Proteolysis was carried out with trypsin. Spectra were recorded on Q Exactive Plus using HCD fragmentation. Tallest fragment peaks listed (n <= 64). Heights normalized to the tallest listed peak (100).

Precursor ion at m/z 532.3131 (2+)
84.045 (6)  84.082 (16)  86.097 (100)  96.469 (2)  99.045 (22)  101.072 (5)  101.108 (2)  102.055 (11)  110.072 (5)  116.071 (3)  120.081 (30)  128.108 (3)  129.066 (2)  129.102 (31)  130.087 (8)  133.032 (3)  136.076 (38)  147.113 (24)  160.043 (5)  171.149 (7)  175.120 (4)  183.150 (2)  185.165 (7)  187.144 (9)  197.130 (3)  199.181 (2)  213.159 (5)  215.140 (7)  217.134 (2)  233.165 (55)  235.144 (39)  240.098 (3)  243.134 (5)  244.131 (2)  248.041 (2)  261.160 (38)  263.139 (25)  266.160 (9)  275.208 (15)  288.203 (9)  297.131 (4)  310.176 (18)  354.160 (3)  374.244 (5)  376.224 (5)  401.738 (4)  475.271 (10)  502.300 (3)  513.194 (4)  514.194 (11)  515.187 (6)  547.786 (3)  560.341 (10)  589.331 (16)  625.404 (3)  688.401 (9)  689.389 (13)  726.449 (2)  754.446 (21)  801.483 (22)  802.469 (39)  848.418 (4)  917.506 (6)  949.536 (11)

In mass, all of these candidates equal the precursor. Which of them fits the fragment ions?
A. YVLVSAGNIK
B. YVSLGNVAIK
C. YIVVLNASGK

Final answer: A, YVLVSAGNIK.

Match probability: 0.90
Assignments:
- 84.08: Imm-K-NH3
- 86.10: Imm-L/I
- 101.11: Imm-K
- 129.10: y_1-H2O
- 130.09: y_1-NH3
- 136.08: Imm-Y
- 147.11: y_1
- 235.14: a_2
- 263.14: b_2
- 374.24: y_3
- 376.22: b_3
- 502.30: y_5
- 589.33: y_6
- 688.40: y_7
- 801.48: y_8
- 917.51: b_9